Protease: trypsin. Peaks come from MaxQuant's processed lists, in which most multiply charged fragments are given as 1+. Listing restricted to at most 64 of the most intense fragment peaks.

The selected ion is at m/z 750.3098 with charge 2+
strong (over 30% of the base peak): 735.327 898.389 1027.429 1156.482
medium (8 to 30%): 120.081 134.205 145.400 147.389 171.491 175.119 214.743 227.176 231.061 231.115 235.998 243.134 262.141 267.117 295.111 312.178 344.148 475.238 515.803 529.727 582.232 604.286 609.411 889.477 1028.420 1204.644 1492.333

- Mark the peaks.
  1156.482 = y8; 898.389 = y6; 1027.429 = y7; 735.327 = y5; 175.119 = y1; 475.238 = y3; 231.061 = b2; 604.286 = y4; 344.148 = b3; 267.117 = internal-YM-CO; 312.178 = y2; 295.111 = internal-YM; 243.134 = internal-LE

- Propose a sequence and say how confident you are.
  DDLEEYMEYHR
How sure: confident, 99%

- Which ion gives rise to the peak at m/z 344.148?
  The m/z 344.148 peak is b3, meaning the first 3 residues (DDL), charge 1+.

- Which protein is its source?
  Nucleobindin-2 isoform X1 (LOC118282307, A0A9R0DL69, Spodoptera frugiperda), residues 36 to 46 (other genes whose proteins hold it: 3).

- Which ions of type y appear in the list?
  y1, y2, y3, y4, y5, y6, y7 and y8.